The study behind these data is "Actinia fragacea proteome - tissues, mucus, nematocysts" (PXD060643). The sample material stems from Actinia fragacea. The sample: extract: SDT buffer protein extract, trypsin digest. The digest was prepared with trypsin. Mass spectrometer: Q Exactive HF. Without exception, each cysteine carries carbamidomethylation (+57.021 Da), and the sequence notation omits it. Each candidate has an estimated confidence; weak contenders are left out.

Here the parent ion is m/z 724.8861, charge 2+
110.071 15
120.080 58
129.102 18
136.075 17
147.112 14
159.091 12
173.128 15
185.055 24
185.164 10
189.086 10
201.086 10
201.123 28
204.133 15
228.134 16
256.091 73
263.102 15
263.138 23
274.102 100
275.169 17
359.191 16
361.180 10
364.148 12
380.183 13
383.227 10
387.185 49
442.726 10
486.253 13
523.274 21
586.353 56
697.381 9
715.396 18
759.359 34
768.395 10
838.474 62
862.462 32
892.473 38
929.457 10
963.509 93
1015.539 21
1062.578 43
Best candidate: DSALVTFEPTLAGK
Estimated probability: 99%
Modified residues: none
Molecular formula: C65H105N15O22
Monoisotopic mass: 1447.7559 Da
Mass error: +1.2 ppm
Neutral mass: 1447.758 Da
Stretches of unproven order: D1-A3, P9-L11
Assignments:
110.071 15 none
120.080 58 F immonium
129.102 18 y1-H2O
136.075 17 none
147.112 14 y1
159.091 12 none
173.128 15 int(VT-CO)
185.055 24 b2-H2O
185.164 10 none
189.086 10 none
201.086 10 none
201.123 28 int(VT)
204.133 15 y2
228.134 16 none
256.091 73 b3-H2O
263.102 15 none
263.138 23 none
274.102 100 b3
275.169 17 y3
359.191 16 a4
361.180 10 none
364.148 12 none
380.183 13 none
383.227 10 int(PTLA)
387.185 49 b4
442.726 10 none
486.253 13 b5
523.274 21 y10-NH3^2
586.353 56 y6
697.381 9 y7-H2O
715.396 18 y7
759.359 34 none
768.395 10 none
838.474 62 none
862.462 32 y8
892.473 38 none
929.457 10 none
963.509 93 y9
1015.539 21 none
1062.578 43 y10